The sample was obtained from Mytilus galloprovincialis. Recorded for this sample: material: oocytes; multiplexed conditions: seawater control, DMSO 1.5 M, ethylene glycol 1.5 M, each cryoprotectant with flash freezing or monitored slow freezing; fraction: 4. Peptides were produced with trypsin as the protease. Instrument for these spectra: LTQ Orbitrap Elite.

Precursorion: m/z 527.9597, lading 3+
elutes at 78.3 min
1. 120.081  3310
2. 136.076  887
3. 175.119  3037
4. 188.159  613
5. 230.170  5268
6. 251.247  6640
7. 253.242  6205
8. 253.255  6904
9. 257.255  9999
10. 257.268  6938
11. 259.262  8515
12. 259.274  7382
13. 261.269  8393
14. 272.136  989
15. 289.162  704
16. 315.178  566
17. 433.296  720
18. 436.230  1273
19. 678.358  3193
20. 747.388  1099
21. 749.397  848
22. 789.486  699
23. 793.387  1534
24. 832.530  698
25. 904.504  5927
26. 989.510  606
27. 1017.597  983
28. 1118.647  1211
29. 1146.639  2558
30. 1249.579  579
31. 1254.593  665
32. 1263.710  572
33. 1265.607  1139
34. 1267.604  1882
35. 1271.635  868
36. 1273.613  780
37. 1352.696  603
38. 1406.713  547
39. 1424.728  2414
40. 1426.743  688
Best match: (+229.16)-SK(+229.16)DDIEFNR
Match probability: 0.99
Molecular formula: C63[13C]8H114N16[15N]2O22
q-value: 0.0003
Observed mass: 1580.857 Da
Peak identities: 120.081 imm(F) | 175.119 y1 | 230.170 cleaved tag | 272.136 y2-NH3 | 289.162 y2 | 436.230 y3 | 678.358 y5 | 789.486 b3 | 793.387 y6 | 1017.597 b5 | 1118.647 a6 | 1146.639 b6